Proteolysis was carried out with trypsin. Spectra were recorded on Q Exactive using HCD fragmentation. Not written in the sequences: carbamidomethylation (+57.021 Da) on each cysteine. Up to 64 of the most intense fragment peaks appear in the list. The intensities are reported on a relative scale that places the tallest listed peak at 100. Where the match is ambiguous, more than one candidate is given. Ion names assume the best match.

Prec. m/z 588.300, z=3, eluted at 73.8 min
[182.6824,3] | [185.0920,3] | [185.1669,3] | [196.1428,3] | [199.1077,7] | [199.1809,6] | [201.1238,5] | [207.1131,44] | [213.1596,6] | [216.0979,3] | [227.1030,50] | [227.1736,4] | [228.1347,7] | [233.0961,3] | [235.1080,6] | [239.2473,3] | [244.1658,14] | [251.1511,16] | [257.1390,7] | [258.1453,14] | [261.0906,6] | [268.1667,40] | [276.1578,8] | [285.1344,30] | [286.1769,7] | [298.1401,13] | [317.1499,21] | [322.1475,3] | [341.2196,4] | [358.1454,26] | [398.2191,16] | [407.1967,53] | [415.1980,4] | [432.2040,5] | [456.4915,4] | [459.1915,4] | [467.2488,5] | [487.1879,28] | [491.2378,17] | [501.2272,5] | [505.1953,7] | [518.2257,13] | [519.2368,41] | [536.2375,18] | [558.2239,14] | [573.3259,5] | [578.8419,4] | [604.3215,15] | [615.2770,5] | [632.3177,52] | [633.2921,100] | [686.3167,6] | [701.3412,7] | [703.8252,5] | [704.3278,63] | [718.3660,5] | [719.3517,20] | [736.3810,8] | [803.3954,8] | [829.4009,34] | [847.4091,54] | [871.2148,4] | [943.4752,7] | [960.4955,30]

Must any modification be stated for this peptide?
The answer is no.

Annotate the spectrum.
276.1578 (y2); 407.1967 (y3); 536.2375 (y4); 633.2921 (y5); 317.1499 (y5++); 704.3278 (y6); 803.3954 (y7); 235.1080 (b2); 519.2368 (b4); 632.3177 (b5); 719.3517 (b6); 847.4091 (b7); 960.4955 (b8); 258.1453 (y2-H2O); 518.2257 (y4-H2O); 615.2770 (y5-H2O); 686.3167 (y6-H2O); 501.2272 (b4-H2O); 701.3412 (b6-H2O); 829.4009 (b7-H2O); 415.1980 (b7-H2O++); 943.4752 (b8-NH3); 207.1131 (a2); 491.2378 (a4); 604.3215 (a5); 185.1669 (internal LV-CO); 199.1077 (internal PE-CO); 201.1238 (internal LS); 213.1596 (internal LV); 216.0979 (internal SQ); 227.1030 (internal PE); 233.0961 (internal EM-CO); 251.1511 (internal HL); 257.1390 (internal FH-CO); 261.0906 (internal EM); 268.1667 (internal VAP); 285.1344 (internal FH); 298.1401 (internal APE); 341.2196 (internal QLV); 358.1454 (internal PEM); 398.2191 (internal FHL); 432.2040 (internal FFH); 487.1879 (internal PEME)

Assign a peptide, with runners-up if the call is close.
#1 SFFHLSQLVAPEMEK | very strong

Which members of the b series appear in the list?
b2, b4, b5, b6, b7 and b8.

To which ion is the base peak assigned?
At m/z 633.2921 the ion is y5, which denotes the last 5 residues (PEMEK), charge 1+.

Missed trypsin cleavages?
There are none.

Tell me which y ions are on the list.
y2, y3, y4, y5, y6 and y7.